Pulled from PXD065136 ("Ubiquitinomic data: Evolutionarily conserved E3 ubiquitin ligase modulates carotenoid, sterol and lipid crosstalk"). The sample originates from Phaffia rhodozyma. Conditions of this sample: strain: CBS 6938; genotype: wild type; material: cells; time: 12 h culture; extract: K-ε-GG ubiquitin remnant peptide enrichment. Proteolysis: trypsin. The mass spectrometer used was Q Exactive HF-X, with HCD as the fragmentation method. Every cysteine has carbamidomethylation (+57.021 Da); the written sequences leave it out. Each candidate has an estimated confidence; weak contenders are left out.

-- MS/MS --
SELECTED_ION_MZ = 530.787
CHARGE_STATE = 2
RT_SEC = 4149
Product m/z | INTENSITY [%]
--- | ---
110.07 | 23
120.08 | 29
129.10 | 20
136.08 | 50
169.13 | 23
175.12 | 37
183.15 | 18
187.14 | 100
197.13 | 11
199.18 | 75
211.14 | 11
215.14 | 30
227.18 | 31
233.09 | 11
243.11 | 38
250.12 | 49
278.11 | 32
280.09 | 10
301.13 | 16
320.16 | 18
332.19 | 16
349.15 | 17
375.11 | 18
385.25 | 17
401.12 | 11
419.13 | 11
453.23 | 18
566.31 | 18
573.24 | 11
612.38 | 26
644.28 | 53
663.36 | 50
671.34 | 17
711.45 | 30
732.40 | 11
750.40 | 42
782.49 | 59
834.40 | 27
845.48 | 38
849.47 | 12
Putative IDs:
1. ILYSVLEHS: 50%
Fragment annotation:
mz,ion
110.07,H immonium
136.08,Y immonium
199.18,a2
227.18,b2
243.11,y2
671.34,y6
834.40,y7